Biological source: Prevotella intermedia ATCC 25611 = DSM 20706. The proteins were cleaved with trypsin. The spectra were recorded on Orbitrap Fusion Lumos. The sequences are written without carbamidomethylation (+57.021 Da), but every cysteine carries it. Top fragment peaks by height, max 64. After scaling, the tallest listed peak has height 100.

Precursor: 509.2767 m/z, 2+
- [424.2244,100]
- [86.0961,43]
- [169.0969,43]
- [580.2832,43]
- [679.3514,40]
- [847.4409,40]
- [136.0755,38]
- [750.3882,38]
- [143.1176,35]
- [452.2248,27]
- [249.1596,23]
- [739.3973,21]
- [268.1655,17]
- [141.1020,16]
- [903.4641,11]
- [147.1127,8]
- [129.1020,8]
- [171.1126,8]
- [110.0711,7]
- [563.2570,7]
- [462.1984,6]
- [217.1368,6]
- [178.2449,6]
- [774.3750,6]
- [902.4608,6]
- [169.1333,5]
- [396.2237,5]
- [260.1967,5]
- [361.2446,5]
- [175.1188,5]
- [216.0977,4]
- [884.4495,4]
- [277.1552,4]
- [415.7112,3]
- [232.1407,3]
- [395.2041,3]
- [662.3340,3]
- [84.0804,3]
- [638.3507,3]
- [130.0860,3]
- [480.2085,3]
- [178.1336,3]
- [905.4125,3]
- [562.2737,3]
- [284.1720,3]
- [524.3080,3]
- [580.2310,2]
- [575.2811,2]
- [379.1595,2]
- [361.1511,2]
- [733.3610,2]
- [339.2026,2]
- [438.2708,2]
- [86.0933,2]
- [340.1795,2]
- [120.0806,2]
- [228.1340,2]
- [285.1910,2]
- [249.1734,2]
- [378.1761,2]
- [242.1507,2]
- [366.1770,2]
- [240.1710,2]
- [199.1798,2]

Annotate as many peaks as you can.
| m/z | ion |
|---|---|
| 175.1188 | y1 |
| 232.1407 | y2 |
| 395.2041 | y3 |
| 452.2248 | y4 |
| 580.2832 | y5 |
| 679.3514 | y6 |
| 340.1795 | y6++ |
| 750.3882 | y7 |
| 847.4409 | y8 |
| 424.2244 | y8++ |
| 171.1126 | b2 |
| 268.1655 | b3 |
| 339.2026 | b4 |
| 438.2708 | b5 |
| 378.1761 | y3-NH3 |
| 563.2570 | y5-NH3 |
| 733.3610 | y7-NH3 |
| 415.7112 | y8-NH3++ |
| 143.1176 | a2 |
| 240.1710 | a3 |
| 141.1020 | PA-CO internal |
| 169.0969 | PA internal |
| 228.1340 | VQ internal |
| 396.2237 | PAVQ internal |
| 86.0961 | immonium L/I |
| 136.0755 | immonium Y |

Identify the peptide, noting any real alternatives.
GLPAVQGYGR
Match confidence: 99%
Other contenders: -
Apparently also in the isolation window: LYTNYTIK, charge 2, m/z 508.28; its peaks: y1 147.1127, y2 260.1967, b2 277.1552, y3 361.2446, y4 524.3080, y5 638.3507, y6 739.3973, y7 902.4608